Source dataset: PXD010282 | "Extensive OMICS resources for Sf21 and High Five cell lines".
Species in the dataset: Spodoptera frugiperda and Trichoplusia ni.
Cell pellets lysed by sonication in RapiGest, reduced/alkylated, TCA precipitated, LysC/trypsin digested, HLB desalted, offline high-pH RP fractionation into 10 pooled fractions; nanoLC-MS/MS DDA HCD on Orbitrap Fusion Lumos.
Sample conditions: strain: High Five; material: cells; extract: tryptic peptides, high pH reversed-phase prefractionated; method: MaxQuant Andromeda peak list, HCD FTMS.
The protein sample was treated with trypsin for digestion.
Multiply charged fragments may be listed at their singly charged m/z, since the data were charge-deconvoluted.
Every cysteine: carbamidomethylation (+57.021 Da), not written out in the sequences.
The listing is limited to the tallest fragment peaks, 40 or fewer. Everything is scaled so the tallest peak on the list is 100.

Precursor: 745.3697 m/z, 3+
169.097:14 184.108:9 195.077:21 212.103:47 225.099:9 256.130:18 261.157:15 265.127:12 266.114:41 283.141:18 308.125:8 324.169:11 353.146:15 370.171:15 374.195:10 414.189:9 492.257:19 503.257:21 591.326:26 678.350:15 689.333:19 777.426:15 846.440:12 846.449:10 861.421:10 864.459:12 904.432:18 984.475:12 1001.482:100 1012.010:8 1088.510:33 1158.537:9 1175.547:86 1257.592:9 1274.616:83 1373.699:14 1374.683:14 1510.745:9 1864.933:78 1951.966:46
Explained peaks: 261.157 (y2), 503.257 (y4), 689.333 (y5), 904.432 (y7), 1001.482 (y8), 1088.510 (y9), 1175.547 (y10), 1274.616 (y11), 1373.699 (y12), 1510.745 (y13), 1864.933 (y17), 1951.966 (y18), 1012.010 (y19^2), 212.103 (b2), 283.141 (b3), 370.171 (b4), 861.421 (b9), 1257.592 (y11-NH3), 195.077 (b2-NH3), 265.127 (b3-H2O), 266.114 (b3-NH3), 353.146 (b4-NH3), 184.108 (a2), 169.097 (PA internal), 225.099 (SH internal), 256.130 (PAS internal), 324.169 (VSH internal), 492.257 (PAVSH internal), 591.326 (PAVSHV internal)
Ranked matches:
#1 NPASPAVSHVVSSPSQWNQNK | 99%
PTMs: none | Calculated mass: 2233.0876 Da | Mass error: -0.1 ppm | Precursor neutral mass: 2233.087 Da | Order not fixed by the main ion series: N1-P2, P5-S8, S15-Q16, N18-Q19, N20-K21